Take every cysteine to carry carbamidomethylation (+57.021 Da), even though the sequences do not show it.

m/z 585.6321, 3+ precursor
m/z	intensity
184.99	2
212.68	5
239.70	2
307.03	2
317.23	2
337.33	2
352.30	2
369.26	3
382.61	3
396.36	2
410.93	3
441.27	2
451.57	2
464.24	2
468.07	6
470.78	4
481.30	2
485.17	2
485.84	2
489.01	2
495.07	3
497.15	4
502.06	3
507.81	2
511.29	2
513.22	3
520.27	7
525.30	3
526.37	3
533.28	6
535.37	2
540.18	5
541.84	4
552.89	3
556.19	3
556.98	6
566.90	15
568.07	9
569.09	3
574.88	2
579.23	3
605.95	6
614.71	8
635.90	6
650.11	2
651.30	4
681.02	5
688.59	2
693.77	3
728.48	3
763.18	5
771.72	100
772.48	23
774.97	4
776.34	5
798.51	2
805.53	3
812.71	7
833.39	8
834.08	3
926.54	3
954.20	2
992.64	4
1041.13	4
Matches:
- LVSDALDLLENMEHR (fairly confident, 95%)
Modified residues: none; Chemical formula: C74H123N21O26S; Cleavages seen: 3 of 14; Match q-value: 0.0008; From protein: Glutamate synthase (NADH) large subunit (C8U37_10539, A0A2T5IMV9); Position in protein: 38-52; Species: Trichococcus patagoniensis; Order taken from the database: L1-V2, D4-M12, E13-R15
Peak identities: 441.27 y3+, 728.48 y12++, 771.72 y13++

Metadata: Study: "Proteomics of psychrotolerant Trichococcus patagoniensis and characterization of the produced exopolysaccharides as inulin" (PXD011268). Organism: Trichococcus patagoniensis. Sample conditions: strain: DSM 18806T; material: cells; treatment: growth at 30 °C; extract: French press lysate, in-gel tryptic digest; fraction: gel slice b. The protease used was trypsin. For these measurements the instrument was LTQ Orbitrap and fragmentation was done by CID. MS2 resolution: low (0.5 m/z tolerance).